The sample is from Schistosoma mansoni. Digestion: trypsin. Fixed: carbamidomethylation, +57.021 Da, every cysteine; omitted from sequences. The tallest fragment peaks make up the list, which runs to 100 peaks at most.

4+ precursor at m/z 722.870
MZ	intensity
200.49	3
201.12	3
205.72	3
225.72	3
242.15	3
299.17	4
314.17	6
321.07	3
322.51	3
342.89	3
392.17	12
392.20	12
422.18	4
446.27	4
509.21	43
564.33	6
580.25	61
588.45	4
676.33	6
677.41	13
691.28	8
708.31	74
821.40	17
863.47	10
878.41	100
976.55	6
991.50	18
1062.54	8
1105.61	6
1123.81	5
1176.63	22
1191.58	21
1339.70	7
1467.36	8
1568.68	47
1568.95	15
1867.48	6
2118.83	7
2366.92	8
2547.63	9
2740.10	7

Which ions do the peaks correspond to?
y3: 422.18
y4: 509.21
y5: 580.25
y6: 708.31
y7: 821.40
y8: 878.41
y9: 991.50
y10: 1062.54
y11: 1191.58
b5: 564.33
b6: 677.41
b8: 863.47
b9: 976.55
b10: 1105.61
b11: 1176.63
b12: 1339.70
y6-NH3: 691.28
int. IQ: 242.15
int. NAL: 299.17
int. IEA: 314.17

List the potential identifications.
KHNALLADIEAYGSTIEALGIQASSCR (99%)